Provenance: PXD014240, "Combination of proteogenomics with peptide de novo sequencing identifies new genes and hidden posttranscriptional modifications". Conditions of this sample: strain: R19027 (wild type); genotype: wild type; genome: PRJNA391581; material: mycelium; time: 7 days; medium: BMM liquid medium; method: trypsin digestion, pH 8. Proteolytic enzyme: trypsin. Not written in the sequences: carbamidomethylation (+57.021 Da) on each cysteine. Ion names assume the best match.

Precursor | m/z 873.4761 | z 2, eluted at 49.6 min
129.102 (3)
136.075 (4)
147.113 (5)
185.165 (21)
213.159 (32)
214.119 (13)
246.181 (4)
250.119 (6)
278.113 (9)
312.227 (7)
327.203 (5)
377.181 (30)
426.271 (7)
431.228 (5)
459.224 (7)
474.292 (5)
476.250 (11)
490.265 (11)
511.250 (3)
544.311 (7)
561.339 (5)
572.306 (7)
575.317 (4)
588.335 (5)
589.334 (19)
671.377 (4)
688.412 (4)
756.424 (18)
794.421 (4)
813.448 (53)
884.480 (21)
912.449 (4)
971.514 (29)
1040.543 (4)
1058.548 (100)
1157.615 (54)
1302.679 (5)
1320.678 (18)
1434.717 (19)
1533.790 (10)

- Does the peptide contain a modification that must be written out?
  No modification to report.

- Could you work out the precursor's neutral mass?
  Subtract 1.00728 from the m/z and multiply the result by 2: 1744.938 Da.

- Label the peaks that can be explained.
  1058.548  y(11)
1157.615  y(12)
813.448  y(8)
213.159  b(2)
377.181  VNY internal
971.514  y(10)
884.480  y(9)
185.165  a(2)
1434.717  y(14)
589.334  b(5)
1320.678  y(13)
756.424  y(7)
214.119  VN internal
476.250  VNYV internal
490.265  IVNY internal
1533.790  y(15)
278.113  NY internal
572.306  b(5)-NH3
426.271  b(4)
312.227  b(3)
250.119  NY-CO internal
561.339  a(5)
327.203  IVN internal
588.335  y(5)
147.113  y(1)
474.292  y(4)
246.181  y(2)
671.377  b(6)-NH3
1040.543  y(11)-H2O
136.075  Imm-Y
511.250  PANEV internal
129.102  y(1)-H2O

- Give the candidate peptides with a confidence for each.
  VIVNYVSSAGPANEVVK, 0.99